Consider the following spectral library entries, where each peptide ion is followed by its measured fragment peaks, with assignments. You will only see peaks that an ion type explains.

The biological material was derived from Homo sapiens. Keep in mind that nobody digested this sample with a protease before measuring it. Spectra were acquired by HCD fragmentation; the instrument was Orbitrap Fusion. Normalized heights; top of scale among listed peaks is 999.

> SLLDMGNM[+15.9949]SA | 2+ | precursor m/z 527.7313
86.10 999 = imm(L/I)
87.06 24 = imm(N)
173.13 326 = a2
177.09 74 = y2
201.12 190 = b2
314.21 55 = b3
324.12 23 = y3
429.23 65 = b4
495.19 64 = y5
518.73 54 = precursor-H2O++
560.28 38 = b5
626.23 69 = y6
741.25 46 = y7
854.34 49 = y8
878.37 50 = b8
Conf.: almost certain, 99%

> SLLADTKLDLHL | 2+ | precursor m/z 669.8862
110.07 537 = imm(H)
157.13 100 = int(LA-CO)
173.13 999 = a2
185.13 116 = int(LA)
201.12 579 = b2
217.08 99 = int(DT)
251.15 153 = y2-H2O
269.16 290 = y2
314.21 136 = b3
382.24 154 = y3
513.29 103 = y9++
569.83 235 = y10++
839.50 142 = y7
954.53 228 = y8
957.52 209 = b9
1025.56 347 = y9
1070.61 134 = b10
1138.64 213 = y10
Conf.: almost certain, 99%